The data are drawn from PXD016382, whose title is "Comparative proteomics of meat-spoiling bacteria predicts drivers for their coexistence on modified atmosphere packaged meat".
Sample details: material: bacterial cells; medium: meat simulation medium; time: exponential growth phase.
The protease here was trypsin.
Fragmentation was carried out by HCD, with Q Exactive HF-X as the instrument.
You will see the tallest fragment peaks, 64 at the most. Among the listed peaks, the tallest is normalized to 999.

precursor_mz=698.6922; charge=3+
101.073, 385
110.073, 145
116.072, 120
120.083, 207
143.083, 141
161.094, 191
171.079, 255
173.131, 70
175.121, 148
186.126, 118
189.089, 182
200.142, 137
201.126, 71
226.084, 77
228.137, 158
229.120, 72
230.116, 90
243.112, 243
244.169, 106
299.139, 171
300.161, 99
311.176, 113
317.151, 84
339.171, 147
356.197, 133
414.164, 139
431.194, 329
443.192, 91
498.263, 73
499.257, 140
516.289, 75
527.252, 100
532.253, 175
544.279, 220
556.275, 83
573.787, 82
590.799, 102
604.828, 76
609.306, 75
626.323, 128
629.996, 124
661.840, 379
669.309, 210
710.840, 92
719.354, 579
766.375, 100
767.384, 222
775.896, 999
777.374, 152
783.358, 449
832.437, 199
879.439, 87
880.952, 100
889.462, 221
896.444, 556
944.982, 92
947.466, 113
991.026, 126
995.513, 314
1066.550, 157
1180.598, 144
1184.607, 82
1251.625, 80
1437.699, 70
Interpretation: STQNILDAANAVINHNNER (0.99)
PTMs: none
Formula: C85H140N30O32
Theoretical neutral mass: 2093.0250 Da
Precursor mass error: +14.2 ppm
Matched intensity: 79%
Bonds covered: 15 of 18
Measured neutral mass: 2093.055 Da
Order taken from the database: S1-T2, N16-E18
Interpreted peaks:
101.073, 385 [Q immonium]
110.073, 145 [H immonium]
116.072, 120 [?]
120.083, 207 [?]
143.083, 141 [int. AA]
161.094, 191 [a2]
171.079, 255 [b2-H2O]
173.131, 70 [?]
175.121, 148 [y1]
186.126, 118 [?]
189.089, 182 [b2]
200.142, 137 [int. NI-CO]
201.126, 71 [int. LD-CO]
226.084, 77 [?]
228.137, 158 [int. NI]
229.120, 72 [int. LD]
230.116, 90 [int. TQ]
243.112, 243 [int. QN]
244.169, 106 [?]
299.139, 171 [b3-H2O]
300.161, 99 [int. LDA]
311.176, 113 [?]
317.151, 84 [b3]
339.171, 147 [?]
356.197, 133 [int. QNI]
414.164, 139 [b4-NH3]
431.194, 329 [b4]
443.192, 91 [?]
498.263, 73 [y8^2+]
499.257, 140 [?]
516.289, 75 [?]
527.252, 100 [b5-NH3]
532.253, 175 [y4]
544.279, 220 [b5]
556.275, 83 [?]
573.787, 82 [?]
590.799, 102 [y10^2+]
604.828, 76 [?]
609.306, 75 [?]
626.323, 128 [y11^2+]
629.996, 124 [?]
661.840, 379 [y12^2+]
669.309, 210 [y5]
710.840, 92 [y13-NH3^2+]
719.354, 579 [y13^2+]
766.375, 100 [?]
767.384, 222 [y14-NH3^2+]
775.896, 999 [y14^2+]
777.374, 152 [?]
783.358, 449 [y6]
832.437, 199 [y15^2+]
879.439, 87 [?]
880.952, 100 [y16-NH3^2+]
889.462, 221 [y16^2+]
896.444, 556 [y7]
944.982, 92 [y17-NH3^2+]
947.466, 113 [?]
991.026, 126 [?]
995.513, 314 [y8]
1066.550, 157 [y9]
1180.598, 144 [y10]
1184.607, 82 [?]
1251.625, 80 [y11]
1437.699, 70 [y13]